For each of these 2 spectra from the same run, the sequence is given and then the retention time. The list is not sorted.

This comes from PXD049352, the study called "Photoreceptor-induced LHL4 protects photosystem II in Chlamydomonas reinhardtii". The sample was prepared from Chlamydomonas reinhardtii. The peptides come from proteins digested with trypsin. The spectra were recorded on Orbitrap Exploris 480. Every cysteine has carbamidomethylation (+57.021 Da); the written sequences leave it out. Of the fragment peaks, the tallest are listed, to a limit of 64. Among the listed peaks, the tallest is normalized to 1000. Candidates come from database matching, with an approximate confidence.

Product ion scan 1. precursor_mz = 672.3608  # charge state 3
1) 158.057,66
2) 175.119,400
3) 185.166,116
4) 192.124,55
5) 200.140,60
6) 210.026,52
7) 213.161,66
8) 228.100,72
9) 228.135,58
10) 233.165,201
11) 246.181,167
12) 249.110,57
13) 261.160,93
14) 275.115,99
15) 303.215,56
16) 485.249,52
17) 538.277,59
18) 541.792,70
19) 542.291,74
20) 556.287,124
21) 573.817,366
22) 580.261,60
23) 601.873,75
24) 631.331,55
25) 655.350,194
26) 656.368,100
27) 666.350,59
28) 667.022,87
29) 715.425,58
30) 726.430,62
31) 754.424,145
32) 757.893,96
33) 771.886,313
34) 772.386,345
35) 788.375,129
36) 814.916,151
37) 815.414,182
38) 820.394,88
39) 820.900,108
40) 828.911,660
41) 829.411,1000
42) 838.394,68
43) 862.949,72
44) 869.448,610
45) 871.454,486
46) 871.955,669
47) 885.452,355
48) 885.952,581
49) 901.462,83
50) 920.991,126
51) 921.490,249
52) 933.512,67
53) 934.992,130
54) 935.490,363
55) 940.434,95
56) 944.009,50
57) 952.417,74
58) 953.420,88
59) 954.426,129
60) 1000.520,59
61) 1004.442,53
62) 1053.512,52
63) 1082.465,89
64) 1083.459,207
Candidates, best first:
  RAQEAVVN[Deamidated]GRPFSENLVK (confident)
Assignments: internal-LV-CO 185.166; internal-NL-CO 200.140; internal-LV 213.161; internal-NL 228.135; y2 246.181; b4 485.249; b5-H2O 538.277; b10^2 541.792; b10^2 M+1 542.291; b5 556.287; y10^2 573.817; y11^2 631.331; b6 655.350; p-H2O^3 666.350; a7 726.430; b7 754.424; b14^2 771.886; b14^2 M+1 772.386; b15-NH3^2 820.394; b15-NH3^2 M+1 820.900; b15^2 828.911; b15^2 M+1 829.411; b8 869.448; b16^2 885.452; y16-NH3^2 885.952; y17-H2O^2 920.991; y17-NH3^2 921.490; y8 933.512; b17^2 934.992
Retention time: 53.2 min

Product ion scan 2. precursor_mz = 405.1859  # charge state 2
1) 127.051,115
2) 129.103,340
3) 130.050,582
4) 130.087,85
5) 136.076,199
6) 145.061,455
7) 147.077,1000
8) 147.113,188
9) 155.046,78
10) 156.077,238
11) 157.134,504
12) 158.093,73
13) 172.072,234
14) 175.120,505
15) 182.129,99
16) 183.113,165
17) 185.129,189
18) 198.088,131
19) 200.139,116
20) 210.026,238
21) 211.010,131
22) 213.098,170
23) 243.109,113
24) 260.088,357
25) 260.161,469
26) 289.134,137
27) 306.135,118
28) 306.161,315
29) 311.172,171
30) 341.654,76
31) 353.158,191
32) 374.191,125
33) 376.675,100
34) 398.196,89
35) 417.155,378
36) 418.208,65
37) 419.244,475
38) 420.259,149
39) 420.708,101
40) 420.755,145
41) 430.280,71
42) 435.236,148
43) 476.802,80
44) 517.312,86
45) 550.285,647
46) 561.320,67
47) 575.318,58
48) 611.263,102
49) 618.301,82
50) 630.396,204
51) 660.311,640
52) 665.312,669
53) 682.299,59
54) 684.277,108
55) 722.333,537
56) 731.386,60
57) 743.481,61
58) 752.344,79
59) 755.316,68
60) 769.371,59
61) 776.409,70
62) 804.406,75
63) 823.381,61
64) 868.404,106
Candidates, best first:
  SGDMIMR (confident)
Assignments: b2-H2O 127.051; b2 145.061; y1-NH3 158.093; y1 175.120; b3 260.088; y2-NH3 289.134; y2 306.161; y6-NH3^2 353.158; y3 419.244; y4 550.285; y5 665.312; y6 722.333
Retention time: 29.7 min